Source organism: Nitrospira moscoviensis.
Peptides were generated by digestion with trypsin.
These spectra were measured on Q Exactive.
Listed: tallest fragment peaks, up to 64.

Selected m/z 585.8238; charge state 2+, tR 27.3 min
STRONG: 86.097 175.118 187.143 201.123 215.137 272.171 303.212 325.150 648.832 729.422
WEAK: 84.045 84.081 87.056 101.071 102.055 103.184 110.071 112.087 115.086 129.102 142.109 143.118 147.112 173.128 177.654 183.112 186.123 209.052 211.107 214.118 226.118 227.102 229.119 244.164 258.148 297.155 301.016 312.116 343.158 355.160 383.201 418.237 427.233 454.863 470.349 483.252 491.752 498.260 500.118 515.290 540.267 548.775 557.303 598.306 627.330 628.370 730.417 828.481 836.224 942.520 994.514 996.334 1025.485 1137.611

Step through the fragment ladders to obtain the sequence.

The neutral mass calculated from the precursor m/z 585.8238 and charge 2+ is 1169.633 Da.

The y-ion series, read from the C-terminus, with a start of 19.018 (water plus a proton):
y1 175.118: +156.100 = R
y2 303.212: +128.094 = K
y3 418.237: +115.025 = D
y4 515.290: +97.053 = P
y5 628.370: +113.080 = L/I
y6 729.422: +101.052 = T
y7 828.481: +99.059 = V
y8 942.520: +114.039 = N
The gap from the last y ion to the whole peptide (MH+) is 228.12, which corresponds to a gap that could be D + L/I, or E + V

We read the b series from the N-terminus, starting from a proton (1.007):
b2 229.119: +228.112 = a gap that could be D + L/I, or E + V, or M + P
b3 343.158: +114.039 = N

Reading, N- to C-terminus: {228.112}NVTLPDKR (unresolved stretches are given as masses). Leu and Ile weigh the same, so both are written L.

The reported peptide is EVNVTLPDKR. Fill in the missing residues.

228.112 = EV (calculated 228.111)
Calculated mass 1169.640 Da; observed 1169.633 Da.

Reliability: 99%
Peak identities:
mz,ion
303.21,y2
175.12,y1
201.12,a2
729.42,y6
86.10,L/I immonium
325.15,b3-18
515.29,y4
343.16,b3
211.11,b2-18
84.08,K-17 immonium
628.37,y5
942.52,y8
112.09,R-17 immonium
84.05,E-18 immonium
87.06,N immonium
102.06,a1
229.12,b2
498.26,y4-17
828.48,y7
418.24,y3